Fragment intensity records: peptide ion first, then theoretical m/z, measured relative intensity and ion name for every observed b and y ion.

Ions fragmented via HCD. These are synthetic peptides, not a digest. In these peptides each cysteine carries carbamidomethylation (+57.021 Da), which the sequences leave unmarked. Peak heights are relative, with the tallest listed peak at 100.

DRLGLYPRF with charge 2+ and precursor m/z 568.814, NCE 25
166.086 <12> "y1"
272.135 <4> "b2"
419.240 <3> "y3"
486.275 <16> "b8^2"
511.301 <100> "y8^2"
555.325 <3> "b5"
582.303 <4> "y4"
718.388 <8> "b6"
752.409 <5> "y6"
865.493 <6> "y7"

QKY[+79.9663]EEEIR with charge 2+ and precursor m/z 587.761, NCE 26
175.119 <31> "y1"
288.203 <100> "y2"
417.246 <20> "y3"
523.731 <34> "y7^2"
546.288 <23> "y4"
675.331 <22> "y5"
887.318 <7> "b6"
918.360 <84> "y6"
1000.402 <3> "b7"

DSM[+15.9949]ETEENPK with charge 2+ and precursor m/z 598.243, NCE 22
203.066 <8> "b2"
244.166 <36> "y2"
350.102 <23> "b3"
358.208 <25> "y3"
479.144 <21> "b4"
487.251 <17> "y4"
497.213 <100> "y8^2"
540.729 <17> "y9^2"
616.294 <28> "y5"
717.341 <58> "y6"
838.277 <8> "b7"
846.384 <64> "y7"
952.320 <11> "b8"
993.419 <9> "y8"

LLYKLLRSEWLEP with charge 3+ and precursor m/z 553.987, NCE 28
227.175 <37> "b2"
390.239 <2> "b3"
518.334 <10> "b4"
631.418 <8> "b5"
635.861 <14> "y10^2"
717.393 <100> "y11^2"
744.502 <10> "b6"
773.935 <21> "y12^2"
916.452 <18> "y7"
1029.536 <13> "y8"
1142.620 <15> "y9"

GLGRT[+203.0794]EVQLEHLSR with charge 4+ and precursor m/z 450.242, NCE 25
171.113 <30> "b2"
175.119 <9> "y1"
256.651 <51> "y4^2"
262.151 <20> "y2"
321.172 <16> "y5^2"
375.235 <37> "y3"
377.714 <24> "y6^2"
441.743 <16> "y7^2"
491.277 <11> "y8^2"
512.294 <100> "y4"
543.285 <20> "y12^3"
641.337 <77> "y5"
754.421 <61> "y6"
882.479 <12> "y7"

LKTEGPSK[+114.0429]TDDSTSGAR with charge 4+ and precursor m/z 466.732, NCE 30
175.119 <7> "y1"
195.608 <8> "y4^2"
242.186 <12> "b2"
246.132 <3> "y5^2"
246.156 <5> "y2"
303.178 <41> "y3"
313.679 <1> "b6^2"
343.234 <3> "b3"
390.210 <100> "y4"
429.546 <1> "b11^3"
472.277 <3> "b4"
478.264 <2> "b8^2"
491.257 <27> "y5"
529.298 <8> "b5"
578.289 <8> "y6"
586.301 <4> "b10^2"
619.784 <1> "y11^2"
643.815 <9> "b11^2"
687.331 <5> "b12^2"
693.316 <2> "y7"
696.821 <2> "y13^2"
713.383 <2> "b7"
808.343 <2> "y8"
909.391 <3> "y9"

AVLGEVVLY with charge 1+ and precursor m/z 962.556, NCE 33
171.113 <22> "b2"
182.081 <1> "y1"
284.197 <21> "b3"
295.165 <10> "y2"
341.218 <15> "b4"
394.234 <2> "y3"
470.261 <83> "b5"
569.329 <100> "b6"
668.398 <25> "b7"
781.482 <3> "b8"

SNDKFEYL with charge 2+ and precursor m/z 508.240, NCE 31
132.102 <21> "y1"
202.082 <17> "b2"
317.109 <30> "b3"
445.204 <42> "b4"
592.273 <92> "b5"
721.315 <100> "b6"
884.378 <20> "b7"

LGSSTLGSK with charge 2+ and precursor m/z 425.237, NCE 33
147.113 <8> "y1"
171.113 <22> "b2"
234.145 <11> "y2"
258.145 <5> "b3"
291.166 <39> "y3"
404.250 <20> "y4"
446.225 <3> "b5"
505.298 <15> "y5"
592.330 <18> "y6"
679.362 <39> "y7"
736.384 <100> "y8"

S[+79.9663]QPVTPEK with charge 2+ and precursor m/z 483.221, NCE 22
147.113 <1> "y1"
296.064 <10> "b2"
335.692 <29> "y6^2"
373.208 <7> "y3"
474.256 <7> "y4"
573.324 <4> "y5"
670.377 <100> "y6"

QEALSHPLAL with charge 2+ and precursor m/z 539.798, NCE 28
132.102 <100> "y1"
203.139 <53> "y2"
258.108 <26> "b2"
329.146 <12> "b3"
375.729 <4> "y7^2"
413.276 <68> "y4"
438.732 <15> "b8^2"
442.230 <4> "b4"
474.251 <18> "b9^2"
550.335 <11> "y5"
637.367 <52> "y6"
666.321 <10> "b6"
750.451 <29> "y7"
821.488 <68> "y8"
876.457 <20> "b8"
950.531 <12> "y9"

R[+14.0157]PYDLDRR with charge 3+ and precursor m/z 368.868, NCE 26
166.114 <50> "y2^2"
175.119 <10> "y1"
223.627 <4> "y3^2"
268.177 <6> "b2"
273.637 <1> "b4^2"
280.169 <100> "y4^2"
331.220 <4> "y2"
419.214 <4> "y6^2"
431.240 <5> "b3"
446.247 <1> "y3"
465.743 <5> "b7^2"
467.741 <23> "y7^2"
546.267 <52> "b4"
659.351 <1> "b5"
774.378 <14> "b6"

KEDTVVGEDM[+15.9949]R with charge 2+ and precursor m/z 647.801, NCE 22
322.154 <100> "y2"
373.172 <22> "b3"
437.181 <6> "y3"
474.219 <5> "b4"
573.288 <29> "b5"
583.753 <5> "y10^2"
623.245 <43> "y5"
672.356 <37> "b6"
722.314 <44> "y6"
729.378 <4> "b7"
821.382 <8> "y7"
858.420 <8> "b8"
922.430 <22> "y8"
973.447 <84> "b9"
1037.457 <19> "y9"
1166.499 <30> "y10"

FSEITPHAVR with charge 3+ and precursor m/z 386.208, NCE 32
175.119 <16> "y1"
241.645 <48> "y4^2"
274.187 <6> "y2"
290.172 <65> "y5^2"
340.696 <13> "y6^2"
345.224 <28> "y3"
397.238 <3> "y7^2"
482.283 <21> "y4"
505.275 <2> "y9^2"
579.336 <100> "y5"
680.384 <35> "y6"
793.468 <15> "y7"